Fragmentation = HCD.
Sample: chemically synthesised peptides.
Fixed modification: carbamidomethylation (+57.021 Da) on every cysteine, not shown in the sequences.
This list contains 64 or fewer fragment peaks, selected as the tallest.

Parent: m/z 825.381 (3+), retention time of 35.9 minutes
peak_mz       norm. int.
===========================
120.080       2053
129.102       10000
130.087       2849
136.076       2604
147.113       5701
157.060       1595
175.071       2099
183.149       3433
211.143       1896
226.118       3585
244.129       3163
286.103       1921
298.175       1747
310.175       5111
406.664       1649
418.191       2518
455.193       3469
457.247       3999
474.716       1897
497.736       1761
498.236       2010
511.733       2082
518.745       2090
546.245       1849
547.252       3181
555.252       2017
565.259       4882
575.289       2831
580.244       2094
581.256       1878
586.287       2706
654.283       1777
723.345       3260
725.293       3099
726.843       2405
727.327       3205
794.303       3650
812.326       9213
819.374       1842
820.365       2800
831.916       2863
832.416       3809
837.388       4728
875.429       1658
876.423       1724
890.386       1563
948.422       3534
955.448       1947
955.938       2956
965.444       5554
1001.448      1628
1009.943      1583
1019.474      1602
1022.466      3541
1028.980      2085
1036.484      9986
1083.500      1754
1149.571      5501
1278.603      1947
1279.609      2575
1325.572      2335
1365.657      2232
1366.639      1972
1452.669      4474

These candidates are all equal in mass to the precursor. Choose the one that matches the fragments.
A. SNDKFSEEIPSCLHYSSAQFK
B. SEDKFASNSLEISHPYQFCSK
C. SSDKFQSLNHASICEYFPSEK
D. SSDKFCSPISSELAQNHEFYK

SSDKFCSPISSELAQNHEFYK, choice D. Matched b and y ions by option: 1 for A, 1 for B, 6 for C and 31 for D.

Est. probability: 0.99
Peaks accounted for: {"immonium F": 120.080, "y1-H2O": 129.102, "y1-NH3": 130.087, "immonium Y": 136.076, "y1": 147.113, "b2-H2O": 157.060, "b2": 175.071, "int. PI-CO": 183.149, "int. PI": 211.143, "int. DK": 244.129, "int. SPI": 298.175, "y2": 310.175, "b7^2": 406.664, "b4": 418.191, "b8^2": 455.193, "y3": 457.247, "y7-NH3^2": 474.716, "b9^2": 511.733, "y8^2": 518.745, "b10-H2O^2": 546.245, "b5-H2O": 547.252, "b10^2": 555.252, "b5": 565.259, "y9^2": 575.289, "y4": 586.287, "b12-H2O^2": 654.283, "y5": 723.345, "b6": 725.293, "y12^2": 726.843, "b7-H2O": 794.303, "b7": 812.326, "b15^2": 819.374, "y6-NH3": 820.365, "y14^2": 831.916, "y14^2+i": 832.416, "y6": 837.388, "y15^2": 875.429, "y7-NH3": 948.422, "y16^2": 955.448, "y7": 965.444, "y8-NH3": 1019.474, "b9": 1022.466, "y17^2": 1028.980, "y8": 1036.484, "y9": 1149.571, "y10": 1278.603, "y10+i": 1279.609, "b12": 1325.572, "y11": 1365.657, "y12": 1452.669}